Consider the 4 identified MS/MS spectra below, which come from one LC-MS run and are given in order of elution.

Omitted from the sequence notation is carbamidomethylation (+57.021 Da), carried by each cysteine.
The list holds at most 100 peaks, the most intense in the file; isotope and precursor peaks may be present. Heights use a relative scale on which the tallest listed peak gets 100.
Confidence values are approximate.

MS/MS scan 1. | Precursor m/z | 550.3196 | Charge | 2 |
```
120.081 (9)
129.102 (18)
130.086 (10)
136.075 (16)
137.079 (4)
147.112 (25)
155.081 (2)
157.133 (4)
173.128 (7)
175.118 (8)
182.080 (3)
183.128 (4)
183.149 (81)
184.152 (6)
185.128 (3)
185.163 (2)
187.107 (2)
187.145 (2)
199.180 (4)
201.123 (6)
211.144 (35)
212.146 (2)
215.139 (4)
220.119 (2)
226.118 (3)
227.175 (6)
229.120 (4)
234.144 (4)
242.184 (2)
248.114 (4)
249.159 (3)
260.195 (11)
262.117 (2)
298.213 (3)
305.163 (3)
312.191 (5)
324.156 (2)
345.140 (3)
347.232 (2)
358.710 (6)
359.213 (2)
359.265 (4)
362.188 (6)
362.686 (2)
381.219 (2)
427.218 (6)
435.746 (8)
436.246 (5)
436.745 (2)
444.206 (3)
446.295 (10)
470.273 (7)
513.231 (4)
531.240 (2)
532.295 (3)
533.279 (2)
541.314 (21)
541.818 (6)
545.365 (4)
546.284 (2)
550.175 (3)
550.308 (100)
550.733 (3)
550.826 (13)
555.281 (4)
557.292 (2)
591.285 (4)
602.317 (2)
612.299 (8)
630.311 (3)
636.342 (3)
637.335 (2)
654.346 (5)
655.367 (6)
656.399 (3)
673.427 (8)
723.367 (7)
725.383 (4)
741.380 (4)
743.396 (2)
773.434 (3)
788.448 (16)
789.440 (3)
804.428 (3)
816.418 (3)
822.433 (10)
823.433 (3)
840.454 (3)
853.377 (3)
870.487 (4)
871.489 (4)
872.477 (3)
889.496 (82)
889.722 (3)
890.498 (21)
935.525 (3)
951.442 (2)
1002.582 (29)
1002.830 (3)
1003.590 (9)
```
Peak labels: 147.11 = y1+, 260.20 = y2+, 359.27 = y3+, 446.30 = y4+, 545.37 = y5+, 673.43 = y6+, 788.45 = y7+, 889.50 = y8+, 1002.58 = y9+, 211.14 = b2+, 312.19 = b3+, 427.22 = b4+, 555.28 = b5+, 654.35 = b6+, 741.38 = b7+, 840.45 = b8+, 129.10 = y1-H2O+, 130.09 = y1-NH3+, 242.18 = y2-H2O+, 656.40 = y6-NH3+, 872.48 = y8-NH3+, 636.34 = b6-H2O+, 723.37 = b7-H2O+, 822.43 = b8-H2O+, 935.53 = b9-H2O+, 183.15 = a2+, 541.31 = precursor-H2O++, 187.11 = int. VS, 187.15 = int. LT-CO, 215.14 = int. LT, 345.14 = int. TDQ, 444.21 = int. TDQV, 184.15 = a2+ isotope, 212.15 = b2+ isotope, 541.82 = precursor-H2O++ isotope, 823.43 = b8-H2O+ isotope, 890.50 = y8+ isotope, 1003.59 = y9+ isotope
Rank 1: PLTDQVSVIK, 0.99
Calculated mass: 1098.6285 Da
Share of listed intensity explained: 58%

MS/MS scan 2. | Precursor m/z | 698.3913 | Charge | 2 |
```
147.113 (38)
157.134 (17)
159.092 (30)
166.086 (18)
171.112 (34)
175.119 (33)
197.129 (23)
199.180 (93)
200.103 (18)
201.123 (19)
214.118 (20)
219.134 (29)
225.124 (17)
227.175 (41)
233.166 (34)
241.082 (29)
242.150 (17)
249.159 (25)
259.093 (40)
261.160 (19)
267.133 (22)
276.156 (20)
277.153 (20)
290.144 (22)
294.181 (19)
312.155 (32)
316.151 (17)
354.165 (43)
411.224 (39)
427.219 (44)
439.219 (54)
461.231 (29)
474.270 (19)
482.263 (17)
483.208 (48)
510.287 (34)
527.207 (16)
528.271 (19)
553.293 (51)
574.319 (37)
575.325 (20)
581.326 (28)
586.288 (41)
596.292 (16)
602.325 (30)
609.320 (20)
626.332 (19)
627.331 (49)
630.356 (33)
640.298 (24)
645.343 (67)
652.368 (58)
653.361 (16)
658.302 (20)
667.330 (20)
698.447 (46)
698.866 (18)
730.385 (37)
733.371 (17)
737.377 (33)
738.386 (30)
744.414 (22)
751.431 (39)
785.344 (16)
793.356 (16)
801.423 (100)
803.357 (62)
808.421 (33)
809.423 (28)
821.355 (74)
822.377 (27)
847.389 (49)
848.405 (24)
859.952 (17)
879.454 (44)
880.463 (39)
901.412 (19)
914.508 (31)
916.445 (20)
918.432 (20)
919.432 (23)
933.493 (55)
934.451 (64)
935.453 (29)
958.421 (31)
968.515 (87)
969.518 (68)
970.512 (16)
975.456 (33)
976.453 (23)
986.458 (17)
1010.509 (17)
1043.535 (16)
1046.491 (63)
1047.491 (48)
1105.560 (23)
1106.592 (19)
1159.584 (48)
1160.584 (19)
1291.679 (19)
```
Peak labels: 219.13 = y2+, 645.34 = y6+, 744.41 = y7+, 171.11 = b2+, 242.15 = b3+, 553.29 = b6+, 652.37 = b7+, 751.43 = b8+, 201.12 = y2-H2O+, 316.15 = y3-H2O+, 627.33 = y6-H2O+
Rank 1: VAAPDVVVPTLDTV, 0.85; something else, 0.15
Calculated mass: 1394.7657 Da
Share of listed intensity explained: 12%

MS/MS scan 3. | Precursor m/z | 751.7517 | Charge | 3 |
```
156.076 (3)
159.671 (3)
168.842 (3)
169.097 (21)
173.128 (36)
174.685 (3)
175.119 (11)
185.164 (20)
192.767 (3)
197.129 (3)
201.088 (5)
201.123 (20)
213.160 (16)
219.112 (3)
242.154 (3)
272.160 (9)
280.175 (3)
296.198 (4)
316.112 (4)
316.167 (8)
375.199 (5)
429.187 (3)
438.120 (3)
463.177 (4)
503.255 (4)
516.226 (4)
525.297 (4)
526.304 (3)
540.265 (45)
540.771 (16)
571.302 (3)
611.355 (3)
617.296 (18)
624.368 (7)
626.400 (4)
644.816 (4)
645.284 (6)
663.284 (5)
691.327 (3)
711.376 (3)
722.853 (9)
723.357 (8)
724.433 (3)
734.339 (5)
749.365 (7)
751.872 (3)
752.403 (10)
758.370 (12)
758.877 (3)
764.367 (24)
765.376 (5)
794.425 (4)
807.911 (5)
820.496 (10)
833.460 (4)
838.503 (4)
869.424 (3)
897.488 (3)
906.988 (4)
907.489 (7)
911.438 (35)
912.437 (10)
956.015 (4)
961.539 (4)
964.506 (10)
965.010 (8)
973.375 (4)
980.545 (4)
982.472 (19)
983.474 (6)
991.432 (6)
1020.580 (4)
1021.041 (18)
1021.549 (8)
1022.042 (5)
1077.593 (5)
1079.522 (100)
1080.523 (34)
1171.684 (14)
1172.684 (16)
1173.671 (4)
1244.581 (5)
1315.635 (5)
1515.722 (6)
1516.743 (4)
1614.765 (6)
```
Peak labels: 175.12 = y1+, 626.40 = y5+, 961.54 = y8+, 1171.68 = y10+, 833.46 = y14++, 906.99 = y15++, 964.51 = y16++, 1021.04 = y17++, 1077.59 = y18++, 213.16 = b2+, 185.16 = a2+, 907.49 = y15++ isotope, 965.01 = y16++ isotope, 1021.55 = y17++ isotope, 1022.04 = y17++ 2nd isotope, 1172.68 = y10+ isotope
Rank 1: VLLDFLDQ[Deamidated]HPISFTPLIQR, 0.85; something else, 0.15
Calculated mass: 2252.2205 Da
Share of listed intensity explained: 19%

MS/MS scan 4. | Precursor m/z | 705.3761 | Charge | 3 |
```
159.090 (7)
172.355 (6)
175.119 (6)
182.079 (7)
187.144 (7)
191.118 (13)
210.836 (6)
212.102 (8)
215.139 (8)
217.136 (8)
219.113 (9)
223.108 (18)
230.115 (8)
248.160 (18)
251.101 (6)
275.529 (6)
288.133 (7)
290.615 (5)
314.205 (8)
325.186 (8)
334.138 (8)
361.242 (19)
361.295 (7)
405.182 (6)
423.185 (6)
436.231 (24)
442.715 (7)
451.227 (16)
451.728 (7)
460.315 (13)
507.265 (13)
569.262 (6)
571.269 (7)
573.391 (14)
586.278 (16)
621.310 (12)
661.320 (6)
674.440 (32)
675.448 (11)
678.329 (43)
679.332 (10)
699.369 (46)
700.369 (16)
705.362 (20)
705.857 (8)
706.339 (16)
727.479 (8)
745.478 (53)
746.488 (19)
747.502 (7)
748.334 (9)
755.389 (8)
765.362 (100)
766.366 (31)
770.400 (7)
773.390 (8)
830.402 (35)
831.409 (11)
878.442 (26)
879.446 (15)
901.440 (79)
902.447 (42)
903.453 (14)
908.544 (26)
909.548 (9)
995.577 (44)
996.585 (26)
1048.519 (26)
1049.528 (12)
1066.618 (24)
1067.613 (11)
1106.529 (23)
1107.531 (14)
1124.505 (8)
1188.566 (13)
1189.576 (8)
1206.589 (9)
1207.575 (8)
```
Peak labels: 248.16 = y2+, 361.24 = y3+, 460.32 = y4+, 573.39 = y5+, 674.44 = y6+, 745.48 = y7+, 908.54 = y8+, 995.58 = y9+, 1066.62 = y10+, 586.28 = b5+, 699.37 = b6+, 830.40 = b7+, 901.44 = b8+, 451.23 = b8++, 1048.52 = b9+, 1206.59 = b11+, 727.48 = y7-H2O+, 569.26 = b5-NH3+, 442.72 = b8-NH3++, 1188.57 = b11-H2O+, 187.14 = int. TI-CO, 191.12 = int. AF-CO, 215.14 = int. TI, 219.11 = int. AF, 223.11 = int. SY-CO, 251.10 = int. SY, 314.21 = int. TIV, 423.19 = int. SYAT, 451.73 = b8++ isotope, 675.45 = y6+ isotope, 700.37 = b6+ isotope, 831.41 = b7+ isotope, 902.45 = b8+ isotope, 903.45 = b8+ 2nd isotope, 909.55 = y8+ isotope, 996.59 = y9+ isotope, 1049.53 = b9+ isotope, 1067.61 = y10+ isotope, 1189.58 = b11-H2O+ isotope
Rank 1: KDNEVLMAFASYATIVLTK, 0.99
Calculated mass: 2113.1129 Da
Share of listed intensity explained: 58%

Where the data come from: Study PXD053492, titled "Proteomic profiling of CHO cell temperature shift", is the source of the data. Organism of origin: Cricetulus griseus. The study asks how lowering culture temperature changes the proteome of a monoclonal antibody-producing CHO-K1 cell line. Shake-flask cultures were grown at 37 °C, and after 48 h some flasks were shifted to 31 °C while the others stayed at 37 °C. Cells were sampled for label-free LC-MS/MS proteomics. enzyme=trypsin. These are HCD spectra acquired on Orbitrap Eclipse.